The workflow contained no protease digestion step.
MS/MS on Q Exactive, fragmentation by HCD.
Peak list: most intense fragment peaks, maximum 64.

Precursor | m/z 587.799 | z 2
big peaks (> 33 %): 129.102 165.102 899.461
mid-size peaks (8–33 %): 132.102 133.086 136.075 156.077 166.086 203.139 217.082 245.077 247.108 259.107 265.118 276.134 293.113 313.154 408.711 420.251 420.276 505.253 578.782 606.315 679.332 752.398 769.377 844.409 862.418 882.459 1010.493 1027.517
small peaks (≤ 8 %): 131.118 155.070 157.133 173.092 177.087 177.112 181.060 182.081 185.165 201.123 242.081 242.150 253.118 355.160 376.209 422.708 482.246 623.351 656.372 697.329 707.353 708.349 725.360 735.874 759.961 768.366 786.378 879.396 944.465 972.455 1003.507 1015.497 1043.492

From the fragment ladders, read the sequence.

Precursor neutral mass is 1173.583 Da (m/z 587.799, charge state 2+).

y ions read from the C-terminal end; the starting point is water plus a proton (19.018):
y1 132.102: +113.084 = L/I
y2 203.139: +71.037 = A
y ion 623.351: +420.212 = a gap, not read here
y ion 752.398: +129.047 = E
y ion 899.461: +147.063 = F
y ion 1027.517: +128.056 = Q
End of the y ladder to MH+: 147.07 = F

The b ladder begins at 1.007 (a proton) and is read from the N-terminus:
b2 276.134: +275.127 = a mass that would fit F + Q, or K + M(+15.99)
b ion 708.349: +432.215 = a gap, not read here
b ion 972.455: +264.106 = a mass that would fit T + Y
b ion 1043.492: +71.037 = A
The whole peptide (MH+ - H2O) lies 113.09 above the last b ion, matching L/I

The complement of y 623.351 lies 156.10 from b 708.349: R

Result: FQFER[264.106]AL, incomplete where a mass is shown. Leu and Ile weigh the same, so both are written L.

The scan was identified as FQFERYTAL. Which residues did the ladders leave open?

264.106: YT, 264.111 by calculation
Calculated mass 1173.582 Da; observed 1173.583 Da.

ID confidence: 99%
Ions assigned: 132.102 y1 | 136.075 imm(Y) | 203.139 y2 | 259.107 b2-NH3 | 276.134 b2 | 505.253 y8-H2O^2+ | 623.351 y5 | 708.349 b5 | 752.398 y6 | 899.461 y7 | 944.465 a7 | 972.455 b7 | 1010.493 y8-NH3 | 1015.497 a8 | 1027.517 y8 | 1043.492 b8
Probable co-eluting peptide: EYIYRHFF, charge 2, m/z 587.79; its peaks: 166.086 y1 | 293.113 b2 | 313.154 y2 | 606.315 y4 | 725.360 b5 | 769.377 y5 | 862.418 b6 | 882.459 y6